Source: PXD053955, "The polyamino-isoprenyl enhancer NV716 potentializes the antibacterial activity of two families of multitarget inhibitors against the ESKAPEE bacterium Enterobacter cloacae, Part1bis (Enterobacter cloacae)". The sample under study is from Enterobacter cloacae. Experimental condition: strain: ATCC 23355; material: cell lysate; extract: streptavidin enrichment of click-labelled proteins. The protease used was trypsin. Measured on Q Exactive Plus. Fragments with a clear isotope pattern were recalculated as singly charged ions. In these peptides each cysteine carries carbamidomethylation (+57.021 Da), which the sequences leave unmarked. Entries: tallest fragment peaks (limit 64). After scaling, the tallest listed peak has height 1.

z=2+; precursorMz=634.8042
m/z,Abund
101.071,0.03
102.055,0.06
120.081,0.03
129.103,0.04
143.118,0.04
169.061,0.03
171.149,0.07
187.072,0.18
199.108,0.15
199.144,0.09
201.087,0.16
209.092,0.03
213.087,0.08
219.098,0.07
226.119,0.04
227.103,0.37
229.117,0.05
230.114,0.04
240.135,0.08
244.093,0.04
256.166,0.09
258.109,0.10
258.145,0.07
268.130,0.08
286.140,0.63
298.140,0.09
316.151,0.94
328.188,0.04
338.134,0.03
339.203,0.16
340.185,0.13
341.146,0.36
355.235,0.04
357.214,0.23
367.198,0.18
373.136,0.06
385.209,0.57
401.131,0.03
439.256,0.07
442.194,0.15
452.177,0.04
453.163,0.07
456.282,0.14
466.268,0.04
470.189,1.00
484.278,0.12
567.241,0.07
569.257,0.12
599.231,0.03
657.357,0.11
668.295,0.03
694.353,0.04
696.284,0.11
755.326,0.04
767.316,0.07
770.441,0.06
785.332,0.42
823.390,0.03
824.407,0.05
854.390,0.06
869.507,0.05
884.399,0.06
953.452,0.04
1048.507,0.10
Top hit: EGVVVPDQEPEA
Posterior probability: 99%
Other possibilities: none close
Chemical formula: C54H85N13O22; Backbone bonds with an ion: 6 of 11; Residues the ladder does not order: E1-G2, P6-E9, E11-A12
Assignments: 101.071 is Q immonium, 102.055 is a1, 169.061 is b2-H2O, 171.149 is internal VV-CO, 187.072 is b2, 199.108 is internal EP-CO, 199.144 is internal VV, 201.087 is y2-H2O, 209.092 is internal EP-H2O, 213.087 is internal PD, 219.098 is y2, 227.103 is internal EP, 230.114 is internal QE-CO, 244.093 is internal DQ, 256.166 is internal GVV, 258.109 is internal QE, 258.145 is a3, 268.130 is b3-H2O, 286.140 is b3, 298.140 is y3-H2O, 316.151 is y3, 341.146 is internal PDQ, 355.235 is internal GVVV, 357.214 is a4, 367.198 is b4-H2O, 373.136 is internal DQE, 385.209 is b4, 456.282 is a5, 466.268 is b5-H2O, 470.189 is internal PDQE, 484.278 is b5, 567.241 is internal PDQEP, 696.284 is internal PDQEPE, 767.316 is y7-H2O, 785.332 is y7, 884.399 is y8, 953.452 is b9